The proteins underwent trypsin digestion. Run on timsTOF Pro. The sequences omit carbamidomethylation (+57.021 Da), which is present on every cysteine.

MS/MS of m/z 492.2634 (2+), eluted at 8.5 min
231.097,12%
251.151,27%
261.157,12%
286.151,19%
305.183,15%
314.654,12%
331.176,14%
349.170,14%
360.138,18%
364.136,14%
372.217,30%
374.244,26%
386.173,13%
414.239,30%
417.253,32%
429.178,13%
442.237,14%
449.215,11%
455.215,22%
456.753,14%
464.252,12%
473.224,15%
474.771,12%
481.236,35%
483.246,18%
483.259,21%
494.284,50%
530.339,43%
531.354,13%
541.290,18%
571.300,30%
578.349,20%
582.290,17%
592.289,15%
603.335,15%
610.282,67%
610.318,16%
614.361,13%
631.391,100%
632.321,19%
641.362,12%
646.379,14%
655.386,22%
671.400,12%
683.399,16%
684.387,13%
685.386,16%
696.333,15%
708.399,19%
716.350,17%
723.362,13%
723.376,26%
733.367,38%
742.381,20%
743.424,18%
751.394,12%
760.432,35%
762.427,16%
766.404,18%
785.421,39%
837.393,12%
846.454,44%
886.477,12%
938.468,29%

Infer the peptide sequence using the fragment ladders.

With a charge of 2+, the precursor at m/z 492.2634 amounts to 982.512 Da as a neutral molecule.

Beginning at water plus a proton (19.018), read the y ions from the C-terminus:
y2 261.157: +242.139 = a mass that would fit E + L/I, or K + N
y3 374.244: +113.087 = L/I
y5 632.321: +258.077 = maybe E + E
y6 733.367: +101.046 = T
y7 846.454: +113.087 = L/I
How far from the last y ion to MH+? 137.07 = H

b ions in order from the N-terminus, measured from a proton (1.007):
b2 251.151: +250.144 = a mass that would fit H + L/I
b4 481.236: +230.085 = a mass that would fit E + T
b5 610.282: +129.046 = E
b6 723.362: +113.080 = L/I
From: last b ion; to: whole peptide (MH+ - H2O); difference: 242.15 = a mass that would fit K + N

From b 481.236, y 632.321 and the neutral mass: 129.03 = E

What the steps support is HLTEEL[242.139]; they leave the rest open. Leu and Ile weigh the same, so both are written L.

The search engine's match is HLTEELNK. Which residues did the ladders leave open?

NK accounts for the 242.139 gap (calc. 242.138).
Its calculated mass is 982.508 Da, and the precursor gives 982.512.

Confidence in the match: firm
Explained peaks: 610.282 = b5, 846.454 = y7, 733.367 = y6, 481.236 = b4, 251.151 = b2, 374.244 = y3, 483.259 = precursor-H2O 2+, 632.321 = y5, 360.138 = int TEE, 582.290 = a5, 716.350 = y6-NH3, 473.224 = int LTEE, 723.362 = b6, 261.157 = y2